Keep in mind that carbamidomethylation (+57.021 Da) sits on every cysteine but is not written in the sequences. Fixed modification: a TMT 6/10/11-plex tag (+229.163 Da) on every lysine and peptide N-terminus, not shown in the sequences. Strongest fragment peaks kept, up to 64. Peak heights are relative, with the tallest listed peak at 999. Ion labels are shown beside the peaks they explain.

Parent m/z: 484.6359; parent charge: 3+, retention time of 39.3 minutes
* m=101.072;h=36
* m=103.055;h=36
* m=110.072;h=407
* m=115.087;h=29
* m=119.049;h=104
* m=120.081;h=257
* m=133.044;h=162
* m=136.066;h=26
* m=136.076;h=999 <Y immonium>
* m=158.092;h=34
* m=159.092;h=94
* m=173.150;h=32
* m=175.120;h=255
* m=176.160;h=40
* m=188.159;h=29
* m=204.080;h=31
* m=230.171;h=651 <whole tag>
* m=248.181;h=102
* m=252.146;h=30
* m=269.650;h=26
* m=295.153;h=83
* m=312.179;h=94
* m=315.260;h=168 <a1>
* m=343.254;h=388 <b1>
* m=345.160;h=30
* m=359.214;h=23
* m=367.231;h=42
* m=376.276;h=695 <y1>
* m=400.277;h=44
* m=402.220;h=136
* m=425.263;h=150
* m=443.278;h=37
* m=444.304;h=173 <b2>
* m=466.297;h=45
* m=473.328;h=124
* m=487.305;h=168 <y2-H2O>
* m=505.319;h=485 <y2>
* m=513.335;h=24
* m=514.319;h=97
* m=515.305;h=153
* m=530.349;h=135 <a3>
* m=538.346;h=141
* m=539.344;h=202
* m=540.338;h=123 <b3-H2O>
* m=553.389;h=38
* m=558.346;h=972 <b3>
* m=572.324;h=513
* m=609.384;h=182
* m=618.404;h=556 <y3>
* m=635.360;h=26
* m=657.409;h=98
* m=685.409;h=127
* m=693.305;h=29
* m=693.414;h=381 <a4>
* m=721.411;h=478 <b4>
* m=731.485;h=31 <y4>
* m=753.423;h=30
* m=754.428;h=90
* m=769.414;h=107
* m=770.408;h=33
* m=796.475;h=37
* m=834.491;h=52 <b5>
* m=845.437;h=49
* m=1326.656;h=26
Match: ITNYIIEK (0.45); alternatively ITNYILEK (0.45); alternatively ITNYLLEK (0.10)
The sequence fits with Ile and with Leu.

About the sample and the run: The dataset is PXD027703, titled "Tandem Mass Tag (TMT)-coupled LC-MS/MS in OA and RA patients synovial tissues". Sample species: Homo sapiens. Conditions of this sample: run type: fraction series; material: synovial tissue; mixed groups: rheumatoid arthritis pools and osteoarthritis pools; extract: high pH reversed-phase peptide fraction. Proteins were proteolysed with trypsin. The mass spectrometer used was Q Exactive, with HCD as the fragmentation method.